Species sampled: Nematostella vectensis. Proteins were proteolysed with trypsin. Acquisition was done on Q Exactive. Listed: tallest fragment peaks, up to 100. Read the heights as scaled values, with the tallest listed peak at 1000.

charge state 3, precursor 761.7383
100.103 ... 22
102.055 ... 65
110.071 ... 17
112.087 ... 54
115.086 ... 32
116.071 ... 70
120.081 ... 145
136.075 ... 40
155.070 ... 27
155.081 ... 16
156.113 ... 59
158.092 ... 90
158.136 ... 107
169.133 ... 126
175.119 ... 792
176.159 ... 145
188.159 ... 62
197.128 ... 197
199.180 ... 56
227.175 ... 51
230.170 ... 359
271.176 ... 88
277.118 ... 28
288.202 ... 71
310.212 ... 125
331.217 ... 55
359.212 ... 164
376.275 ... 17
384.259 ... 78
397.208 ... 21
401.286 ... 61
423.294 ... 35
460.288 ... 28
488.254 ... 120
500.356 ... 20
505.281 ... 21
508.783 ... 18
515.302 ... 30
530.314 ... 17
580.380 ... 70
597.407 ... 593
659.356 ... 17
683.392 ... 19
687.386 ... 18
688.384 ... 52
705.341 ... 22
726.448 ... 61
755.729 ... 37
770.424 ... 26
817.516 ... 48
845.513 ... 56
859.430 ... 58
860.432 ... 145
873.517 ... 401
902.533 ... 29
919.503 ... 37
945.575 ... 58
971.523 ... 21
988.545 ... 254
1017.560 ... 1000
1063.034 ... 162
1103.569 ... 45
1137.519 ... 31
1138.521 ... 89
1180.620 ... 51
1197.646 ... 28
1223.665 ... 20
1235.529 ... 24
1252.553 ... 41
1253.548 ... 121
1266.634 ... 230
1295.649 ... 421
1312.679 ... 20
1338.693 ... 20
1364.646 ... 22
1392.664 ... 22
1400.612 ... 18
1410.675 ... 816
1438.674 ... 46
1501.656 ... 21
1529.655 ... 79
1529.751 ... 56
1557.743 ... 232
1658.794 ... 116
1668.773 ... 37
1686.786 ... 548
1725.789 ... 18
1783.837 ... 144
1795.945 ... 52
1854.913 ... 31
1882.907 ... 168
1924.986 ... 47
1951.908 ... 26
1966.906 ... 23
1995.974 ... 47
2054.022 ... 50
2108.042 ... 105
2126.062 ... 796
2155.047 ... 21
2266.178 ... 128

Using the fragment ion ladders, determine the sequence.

Precursor m/z 761.7383, charge 3+, neutral mass 2282.193 Da.

y series | from C-terminus | start H2O + H+ (19.018):
y1 175.119: +156.101 = R
y2 288.202: +113.083 = L/I
y3 401.286: +113.084 = L/I
y4 500.356: +99.070 = V
y5 597.407: +97.051 = P
y6 726.448: +129.041 = E
y7 873.517: +147.069 = F
y8 988.545: +115.028 = D
y9 1103.569: +115.024 = D
y10 1266.634: +163.065 = Y
y12 1438.674: +172.040 = a gap that may be D + G (this step gives no order)
y13 1795.945: +357.271 = K(+229.16)
y14 1924.986: +129.041 = E
Taking the last y ion from MH+ leaves 358.21 = E with the terminal +229.16

b series, N-terminal end first, starting from the mass of a proton (1.007):
b1 359.212: +358.205 = E with the terminal +229.16
b2 488.254: +129.042 = E
b3 845.513: +357.259 = K(+229.16)
b4 902.533: +57.020 = G
b5 1017.560: +115.027 = D
b6 1180.620: +163.060 = Y
b7 1295.649: +115.029 = D
b8 1410.675: +115.026 = D
b9 1557.743: +147.068 = F
b10 1686.786: +129.043 = E
b11 1783.837: +97.051 = P
b12 1882.907: +99.070 = V
b13 1995.974: +113.067 = L/I
Remaining mass between the last b ion and MH+ - H2O: 269.22 = unidentified residues

Record: peptide (tmt)-EEK(tmt)GDYDDFEPVLLR, matched; mass 2282.184 Da, calculated. Caveat: nothing in these steps tells L from I.

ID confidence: almost certain, 99%
Peak assignments: b5 = 1017.560; b8 = 1410.675; y1 = 175.119; y5 = 597.407; b10 = 1686.786; b7 = 1295.649; y7 = 873.517; cleaved tag = 230.170; y8 = 988.545; b9 = 1557.743; y10 = 1266.634; int(PV) = 197.128; b12 = 1882.907; b1 = 359.212; imm(F) = 120.081; b11 = 1783.837; int(PV-CO) = 169.133; int(PVL) = 310.212; b2 = 488.254; a10 = 1658.794; y1-NH3 = 158.092; y2-NH3 = 271.176; y3-NH3 = 384.259; y2 = 288.202; y5-NH3 = 580.380; imm(E) = 102.055; y3 = 401.286; y6 = 726.448; a9 = 1529.751; int(LL-CO) = 199.180; b3 = 845.513; a1 = 331.217; imm(R-NH3) = 112.087; y13 = 1795.945; int(LL) = 227.175; b6 = 1180.620; a3 = 817.516; b13 = 1995.974; y14 = 1924.986; y12 = 1438.674; y9 = 1103.569; imm(Y) = 136.075; parent-H2O+++ = 755.729; b10-H2O = 1668.773; int(PVLL) = 423.294; a12 = 1854.913; b4 = 902.533; int(FE) = 277.118; y11-NH3 = 1364.646; b8-H2O = 1392.664; y8-NH3 = 971.523; y4 = 500.356; int(EK(tmt)GD) = 659.356; int(K(tmt)GD) = 530.314